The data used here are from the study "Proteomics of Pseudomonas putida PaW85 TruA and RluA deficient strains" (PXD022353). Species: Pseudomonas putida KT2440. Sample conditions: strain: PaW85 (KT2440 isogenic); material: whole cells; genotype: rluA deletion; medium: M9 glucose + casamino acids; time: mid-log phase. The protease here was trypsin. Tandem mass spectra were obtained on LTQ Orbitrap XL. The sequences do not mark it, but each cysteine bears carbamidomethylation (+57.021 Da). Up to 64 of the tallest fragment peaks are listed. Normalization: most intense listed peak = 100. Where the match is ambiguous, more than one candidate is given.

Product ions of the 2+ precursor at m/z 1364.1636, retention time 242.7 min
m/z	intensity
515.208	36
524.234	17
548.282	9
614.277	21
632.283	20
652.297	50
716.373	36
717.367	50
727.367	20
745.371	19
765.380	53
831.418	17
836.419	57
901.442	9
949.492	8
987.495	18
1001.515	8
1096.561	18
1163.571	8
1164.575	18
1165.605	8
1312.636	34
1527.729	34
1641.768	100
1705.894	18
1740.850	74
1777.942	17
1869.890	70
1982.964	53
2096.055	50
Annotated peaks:
524.234 y4
652.297 y5
765.380 y6
836.419 y7
949.492 y8
1096.561 y9
1312.636 y11
1527.729 y13
1641.768 y14
1740.850 y15
1869.890 y16
1982.964 y17
2096.055 y18
632.283 b7
745.371 b8
987.495 b10
515.208 b6-H2O
614.277 b7-H2O
727.367 b8-H2O
Best match: TDGTSAVLLEVNSQTDFLALQDDFK
Certainty: 0.99
PTMs: none
Molecular formula: C119H187N29O44
Calculated monoisotopic mass: 2726.3287 Da
Error: -5.9 ppm
Intensity explained: 79%
Protein: Elongation factor Ts (tsf, Q88MH9)
Residues: 66-90